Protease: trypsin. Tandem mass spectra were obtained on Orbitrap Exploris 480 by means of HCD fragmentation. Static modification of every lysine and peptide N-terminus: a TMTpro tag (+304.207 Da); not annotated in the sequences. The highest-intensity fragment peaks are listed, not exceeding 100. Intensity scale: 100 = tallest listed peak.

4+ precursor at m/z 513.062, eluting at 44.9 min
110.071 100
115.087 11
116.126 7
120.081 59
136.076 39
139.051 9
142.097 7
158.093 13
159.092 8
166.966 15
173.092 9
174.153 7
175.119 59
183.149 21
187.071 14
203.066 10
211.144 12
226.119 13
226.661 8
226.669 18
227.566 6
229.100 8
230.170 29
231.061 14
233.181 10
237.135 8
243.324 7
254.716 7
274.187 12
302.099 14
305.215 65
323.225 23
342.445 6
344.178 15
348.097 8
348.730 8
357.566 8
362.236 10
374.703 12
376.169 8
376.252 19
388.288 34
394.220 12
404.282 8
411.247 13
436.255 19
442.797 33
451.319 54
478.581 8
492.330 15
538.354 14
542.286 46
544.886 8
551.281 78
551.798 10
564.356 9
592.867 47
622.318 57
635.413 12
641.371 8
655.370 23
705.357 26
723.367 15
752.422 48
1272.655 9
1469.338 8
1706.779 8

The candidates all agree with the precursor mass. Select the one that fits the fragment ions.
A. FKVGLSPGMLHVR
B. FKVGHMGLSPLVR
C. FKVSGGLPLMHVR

FKVSGGLPLMHVR, candidate C. Count the b and y ions that match: 6 for A, 4 for B and 10 for C.

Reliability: 99%
Fragment ions: {"175.119": "y1", "274.187": "y2", "411.247": "y3", "542.286": "y4", "655.370": "y5", "752.422": "y6", "442.797": "b2²⁺", "492.330": "b3²⁺", "564.356": "b5²⁺", "592.867": "b6²⁺", "158.093": "y1-NH3", "394.220": "y3-NH3", "110.071": "imm. H", "120.081": "imm. F", "305.215": "tag ion"}